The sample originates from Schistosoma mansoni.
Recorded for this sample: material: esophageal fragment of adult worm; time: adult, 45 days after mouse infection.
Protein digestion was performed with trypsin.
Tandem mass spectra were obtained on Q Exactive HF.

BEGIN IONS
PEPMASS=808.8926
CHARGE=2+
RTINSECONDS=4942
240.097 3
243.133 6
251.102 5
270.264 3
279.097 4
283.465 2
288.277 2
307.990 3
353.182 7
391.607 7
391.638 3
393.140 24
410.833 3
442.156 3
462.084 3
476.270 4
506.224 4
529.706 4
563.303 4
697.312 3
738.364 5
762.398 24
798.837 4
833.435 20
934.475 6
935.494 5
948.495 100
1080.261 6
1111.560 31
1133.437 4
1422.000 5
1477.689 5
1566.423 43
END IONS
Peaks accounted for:
mz,ion
738.364,y(6)
948.495,y(8) +PI
1111.560,y(9) +Y
279.097,b(2) +DY
393.140,b(3) +N
506.224,b(4) +L
833.435,y(7)-H2O
251.102,a(2)
Ranked matches: {"DYNLYPIAVDFMR": 0.90}
Mods: none
Chemical formula: C75H109N17O21S
Calculated mass: 1615.7705 Da
Mass error: +0.1 ppm
Matched intensity: 54%
Observed mass: 1615.771 Da
Residues the ladder does not order: D1-Y2, P6-I7, A8-R13